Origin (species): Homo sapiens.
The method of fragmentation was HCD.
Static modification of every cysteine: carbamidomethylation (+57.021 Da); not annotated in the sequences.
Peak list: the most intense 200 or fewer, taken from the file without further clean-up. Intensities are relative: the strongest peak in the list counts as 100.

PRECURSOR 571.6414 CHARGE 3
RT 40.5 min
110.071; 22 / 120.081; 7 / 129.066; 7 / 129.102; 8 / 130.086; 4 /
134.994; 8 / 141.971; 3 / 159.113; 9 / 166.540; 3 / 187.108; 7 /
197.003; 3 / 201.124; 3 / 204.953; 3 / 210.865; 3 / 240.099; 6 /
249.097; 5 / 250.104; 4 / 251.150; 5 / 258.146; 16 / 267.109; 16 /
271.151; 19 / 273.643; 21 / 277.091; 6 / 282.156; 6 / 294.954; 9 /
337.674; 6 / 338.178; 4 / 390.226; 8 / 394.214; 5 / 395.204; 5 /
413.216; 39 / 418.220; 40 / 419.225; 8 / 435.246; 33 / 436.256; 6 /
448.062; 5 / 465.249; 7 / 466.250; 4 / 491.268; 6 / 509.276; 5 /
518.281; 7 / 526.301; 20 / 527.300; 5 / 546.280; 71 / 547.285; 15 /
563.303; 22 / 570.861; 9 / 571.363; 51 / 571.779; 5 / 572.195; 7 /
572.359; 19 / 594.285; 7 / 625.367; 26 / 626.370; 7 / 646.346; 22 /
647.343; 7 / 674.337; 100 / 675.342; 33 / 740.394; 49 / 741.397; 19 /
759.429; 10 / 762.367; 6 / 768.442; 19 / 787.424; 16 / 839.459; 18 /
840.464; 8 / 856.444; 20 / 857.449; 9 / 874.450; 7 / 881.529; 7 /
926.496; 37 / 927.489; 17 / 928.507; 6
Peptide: RNFQQLSVDVLHEK (0.99)
Modified residues: none
Elemental formula: C75H121N23O23
Calculated mass: 1711.9006 Da
Mass error: +1.1 ppm
Explained intensity: 73%
Cleavages seen: 10 of 13
Precursor neutral mass: 1711.902 Da
Residues the ladder does not order: R1-N2, H12-K14
Marked peaks: 110.071 (H immonium), 120.081 (F immonium), 129.102 (y1-H2O), 130.086 (y1-NH3), 159.113 (int(SV-CO)), 187.108 (int(SV)), 201.124 (int(LS)), 249.097 (int(HE-H2O)), 251.150 (int(LH)), 258.146 (y2-H2O), 267.109 (int(HE)), 271.151 (b2), 273.643 (b4 2+), 337.674 (b5 2+), 338.178 (b5 2+ M+1), 390.226 (a3), 394.214 (b6 2+), 395.204 (y3-H2O), 413.216 (y3), 418.220 (b3), 419.225 (b3 M+1), 465.249 (int(DVLH)), 466.250 (int(DVLH) M+1), 509.276 (y4-NH3), 518.281 (a4), 526.301 (y4), 527.300 (y4 M+1), 546.280 (b4), 547.285 (b4 M+1), 625.367 (y5), 626.370 (y5 M+1), 646.346 (a5), 674.337 (b5), 675.342 (b5 M+1), 740.394 (y6), 741.397 (y6 M+1), 759.429 (a6), 787.424 (b6), 839.459 (y7), 840.464 (y7 M+1), 856.444 (b7-H2O), 857.449 (b7-H2O M+1), 874.450 (b7), 926.496 (y8)